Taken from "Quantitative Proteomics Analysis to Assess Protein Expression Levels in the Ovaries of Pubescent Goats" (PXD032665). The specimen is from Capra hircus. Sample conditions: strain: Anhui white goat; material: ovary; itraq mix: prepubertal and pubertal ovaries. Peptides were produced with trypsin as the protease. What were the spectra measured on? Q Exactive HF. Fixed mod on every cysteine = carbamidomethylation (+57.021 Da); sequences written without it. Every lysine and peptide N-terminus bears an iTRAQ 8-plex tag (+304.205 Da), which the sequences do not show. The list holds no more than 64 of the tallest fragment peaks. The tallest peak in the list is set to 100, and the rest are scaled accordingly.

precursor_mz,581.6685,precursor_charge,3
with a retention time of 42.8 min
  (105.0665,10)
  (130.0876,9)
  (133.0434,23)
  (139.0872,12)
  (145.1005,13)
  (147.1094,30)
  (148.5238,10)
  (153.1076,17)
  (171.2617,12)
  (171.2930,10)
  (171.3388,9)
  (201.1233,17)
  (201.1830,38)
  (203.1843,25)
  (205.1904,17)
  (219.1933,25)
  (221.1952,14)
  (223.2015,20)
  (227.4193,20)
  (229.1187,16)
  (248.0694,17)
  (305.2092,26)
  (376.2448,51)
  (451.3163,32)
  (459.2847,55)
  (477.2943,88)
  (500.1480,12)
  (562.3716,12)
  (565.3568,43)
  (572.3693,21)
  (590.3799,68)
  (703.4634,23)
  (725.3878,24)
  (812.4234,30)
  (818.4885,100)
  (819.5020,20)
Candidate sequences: {"ATILDLSCNK": "very strong, 99%"}
Mods: only the fixed ones; Calculated mass: 1741.9858 Da; Error: -1.2 ppm; Cleavages seen: 9 of 9; Protein's organism: Capra hircus; Neutral mass: 1741.984 Da
Peak assignments: imm(C(cam)) = 133.0434, int LS = 201.1233, int LD = 229.1187, int SC = 248.0694, whole tag = 305.2092, b1 = 376.2448, y1 = 451.3163, b2-H2O = 459.2847, b2 = 477.2943, y2 = 565.3568, b3-H2O = 572.3693, b3 = 590.3799, b4 = 703.4634, y3 = 725.3878, y4 = 812.4234, b5 = 818.4885